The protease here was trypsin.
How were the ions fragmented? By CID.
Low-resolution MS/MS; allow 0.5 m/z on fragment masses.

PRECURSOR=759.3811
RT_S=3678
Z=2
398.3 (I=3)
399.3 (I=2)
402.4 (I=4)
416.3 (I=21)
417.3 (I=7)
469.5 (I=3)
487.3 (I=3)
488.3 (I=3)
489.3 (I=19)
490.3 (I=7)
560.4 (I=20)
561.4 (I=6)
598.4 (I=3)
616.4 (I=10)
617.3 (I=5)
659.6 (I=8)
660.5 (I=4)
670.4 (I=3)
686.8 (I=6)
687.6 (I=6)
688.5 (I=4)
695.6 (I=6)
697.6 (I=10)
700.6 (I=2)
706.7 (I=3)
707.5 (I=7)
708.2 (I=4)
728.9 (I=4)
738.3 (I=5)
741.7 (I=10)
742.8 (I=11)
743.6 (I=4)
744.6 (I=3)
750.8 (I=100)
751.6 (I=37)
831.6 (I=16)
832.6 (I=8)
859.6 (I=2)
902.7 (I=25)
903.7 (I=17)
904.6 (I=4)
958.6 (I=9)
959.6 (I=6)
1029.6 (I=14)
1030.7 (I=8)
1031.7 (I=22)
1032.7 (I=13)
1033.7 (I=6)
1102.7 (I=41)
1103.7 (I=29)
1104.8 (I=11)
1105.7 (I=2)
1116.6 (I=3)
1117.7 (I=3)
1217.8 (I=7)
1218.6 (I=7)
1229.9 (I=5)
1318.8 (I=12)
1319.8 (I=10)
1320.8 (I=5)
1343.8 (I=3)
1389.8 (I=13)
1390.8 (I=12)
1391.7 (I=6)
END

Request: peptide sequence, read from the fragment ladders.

For the precursor at m/z 759.3811 in charge state 2+, the neutral mass is 1516.748 Da.

The y-ion series, read from the C-terminus, with a start of 19.018 (water plus a proton):
y 402.4: +383.4 = an unresolved gap
y 489.3: +86.9 = S
y 560.4: +71.1 = A
y 659.6: +99.2 = V
y 831.6: +172.0 = D(+57.02)
y 902.7: +71.1 = A
y 1031.7: +129.0 = E
y 1102.7: +71.0 = A
y 1217.8: +115.1 = D
y 1318.8: +101.0 = T
y 1389.8: +71.0 = A
Remainder from the last y ion to MH+: 128.0 = K/Q

b series from the N-terminal end, starting value H+ (1.007):
b 416.3: +415.3 = an unresolved gap
b 487.3: +71.0 = A
b 616.4: +129.1 = E
b 859.6: +243.2 = a gap that could be D + K/Q, or E + N, or G + W, or R + S
b 958.6: +99.0 = V
b 1029.6: +71.0 = A
b 1116.6: +87.0 = S
b 1343.8: +227.2 = a gap that could be A + R, or K/Q + V, or L/I + N
Last b ion to MH+ minus water: 155.9 = R

Partial sequence: (K/Q)ATDAEAD(cam)VAS[227.2 Da]R.

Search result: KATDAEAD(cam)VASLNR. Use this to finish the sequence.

LN weighs 227.127, for the gap of 227.2.
Its calculated mass is 1516.748 Da, and the precursor gives 1516.748.

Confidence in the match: 90%
Interpreted peaks: 398.3 is b4-H2O, 402.4 is y3, 416.3 is b4, 417.3 is b4+i, 469.5 is b5-H2O, 487.3 is b5, 489.3 is y4, 490.3 is y4+i, 560.4 is y5, 561.4 is y5+i, 598.4 is b6-H2O, 616.4 is b6, 617.3 is b6+i, 659.6 is y6, 660.5 is y6+i, 670.4 is b7-NH3, 695.6 is y13^2, 750.8 is parent-H2O^2, 831.6 is y7, 832.6 is y7+i, 859.6 is b8, 902.7 is y8, 903.7 is y8+i, 958.6 is b9, 959.6 is b9+i, 1029.6 is b10, 1030.7 is b10+i, 1031.7 is y9, 1032.7 is y9+i, 1102.7 is y10, 1103.7 is y10+i, 1116.6 is b11, 1117.7 is b11+i, 1217.8 is y11, 1318.8 is y12, 1319.8 is y12+i, 1343.8 is b13, 1389.8 is y13, 1390.8 is y13+i